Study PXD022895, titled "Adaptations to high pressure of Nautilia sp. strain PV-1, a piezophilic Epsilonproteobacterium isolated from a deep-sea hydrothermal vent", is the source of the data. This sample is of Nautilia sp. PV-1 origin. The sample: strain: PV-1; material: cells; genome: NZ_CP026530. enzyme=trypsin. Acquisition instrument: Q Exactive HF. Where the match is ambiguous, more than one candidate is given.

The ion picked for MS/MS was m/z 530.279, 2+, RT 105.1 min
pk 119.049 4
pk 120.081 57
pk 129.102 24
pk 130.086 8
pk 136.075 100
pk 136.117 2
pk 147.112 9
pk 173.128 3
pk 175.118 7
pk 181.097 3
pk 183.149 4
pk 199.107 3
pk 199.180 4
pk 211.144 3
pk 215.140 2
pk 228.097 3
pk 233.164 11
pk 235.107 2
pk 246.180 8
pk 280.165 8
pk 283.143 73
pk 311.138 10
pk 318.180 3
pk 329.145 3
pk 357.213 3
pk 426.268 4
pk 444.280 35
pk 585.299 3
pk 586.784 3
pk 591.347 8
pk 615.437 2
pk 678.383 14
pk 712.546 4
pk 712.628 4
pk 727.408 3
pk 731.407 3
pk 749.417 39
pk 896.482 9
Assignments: 120.081 (immonium F) | 129.102 (y1-H2O) | 130.086 (y1-NH3) | 136.075 (immonium Y) | 147.112 (y1) | 181.097 (int PT-H2O) | 199.107 (int PT) | 235.107 (int SF) | 246.180 (y2) | 283.143 (a2) | 311.138 (b2) | 426.268 (y4-H2O) | 444.280 (y4) | 591.347 (y5) | 678.383 (y6) | 731.407 (y7-H2O) | 749.417 (y7) | 896.482 (y8)
Interpretation: YFASFPTVK
Probability: 0.99
Modified residues: none
Molecular formula: C53H74N10O13
Theoretical neutral mass: 1058.5437 Da
Bonds covered: 7 of 8
Protein: DNA polymerase I (polA, B9L837)
Measured neutral mass: 1058.543 Da
Stretches of unproven order: P6-T7